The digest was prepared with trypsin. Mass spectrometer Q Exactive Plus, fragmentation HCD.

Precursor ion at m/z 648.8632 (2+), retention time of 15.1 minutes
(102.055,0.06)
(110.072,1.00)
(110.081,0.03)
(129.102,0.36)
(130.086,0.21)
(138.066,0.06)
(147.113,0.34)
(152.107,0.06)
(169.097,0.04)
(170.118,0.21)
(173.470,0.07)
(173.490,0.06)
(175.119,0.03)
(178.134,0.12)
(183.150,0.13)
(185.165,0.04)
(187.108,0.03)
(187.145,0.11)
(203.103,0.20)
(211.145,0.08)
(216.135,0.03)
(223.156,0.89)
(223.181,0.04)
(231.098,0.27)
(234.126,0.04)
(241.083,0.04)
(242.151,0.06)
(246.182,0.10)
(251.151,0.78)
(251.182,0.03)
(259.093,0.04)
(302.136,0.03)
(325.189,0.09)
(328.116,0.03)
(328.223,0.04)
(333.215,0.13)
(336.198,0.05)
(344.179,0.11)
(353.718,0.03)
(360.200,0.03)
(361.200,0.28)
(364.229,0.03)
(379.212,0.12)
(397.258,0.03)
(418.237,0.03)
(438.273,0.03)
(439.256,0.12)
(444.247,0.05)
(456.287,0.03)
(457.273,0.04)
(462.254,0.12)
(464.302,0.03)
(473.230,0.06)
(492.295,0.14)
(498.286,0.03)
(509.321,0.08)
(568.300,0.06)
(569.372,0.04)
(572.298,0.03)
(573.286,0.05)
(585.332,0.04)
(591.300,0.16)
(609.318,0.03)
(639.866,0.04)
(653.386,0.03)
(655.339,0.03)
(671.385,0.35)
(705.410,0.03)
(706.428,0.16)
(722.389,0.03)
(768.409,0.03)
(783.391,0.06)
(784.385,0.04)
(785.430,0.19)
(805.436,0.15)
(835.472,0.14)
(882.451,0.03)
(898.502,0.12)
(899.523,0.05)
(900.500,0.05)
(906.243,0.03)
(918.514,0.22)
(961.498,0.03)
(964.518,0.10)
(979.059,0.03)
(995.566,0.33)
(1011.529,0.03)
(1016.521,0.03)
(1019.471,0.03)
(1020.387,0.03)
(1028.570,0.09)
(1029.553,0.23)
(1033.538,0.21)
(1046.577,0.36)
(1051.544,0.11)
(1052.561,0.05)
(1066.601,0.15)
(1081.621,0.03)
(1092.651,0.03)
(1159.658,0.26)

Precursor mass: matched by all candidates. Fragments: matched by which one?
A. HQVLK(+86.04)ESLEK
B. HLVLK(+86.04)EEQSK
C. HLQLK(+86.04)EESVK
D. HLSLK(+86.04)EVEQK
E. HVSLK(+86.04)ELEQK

Candidate C: HLQLK(+86.04)EESVK.

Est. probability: 90%
Interpreted peaks: 102.055 [immonium E] | 110.072 [immonium H] | 129.102 [y1-H2O] | 130.086 [y1-NH3] | 147.113 [y1] | 169.097 [internal SV-H2O] | 187.108 [internal SV] | 223.156 [a2] | 231.098 [internal EE-CO] | 241.083 [internal EE-H2O] | 242.151 [internal LQ] | 246.182 [y2] | 251.151 [b2] | 259.093 [internal EE] | 328.223 [internal LK(+86.04)] | 333.215 [y3] | 353.718 [b5++] | 361.200 [b3-H2O] | 379.212 [b3] | 418.237 [b6++] | 444.247 [y4-H2O] | 462.254 [y4] | 464.302 [a4] | 492.295 [b4] | 569.372 [internal LQLK(+86.04)] | 573.286 [y5-H2O] | 591.300 [y5] | 639.866 [precursor-H2O++] | 706.428 [b5] | 805.436 [y6] | 835.472 [b6] | 900.500 [y7-H2O] | 918.514 [y7] | 964.518 [b7] | 1028.570 [y8-H2O] | 1029.553 [y8-NH3] | 1033.538 [b8-H2O] | 1046.577 [y8] | 1051.544 [b8] | 1159.658 [y9]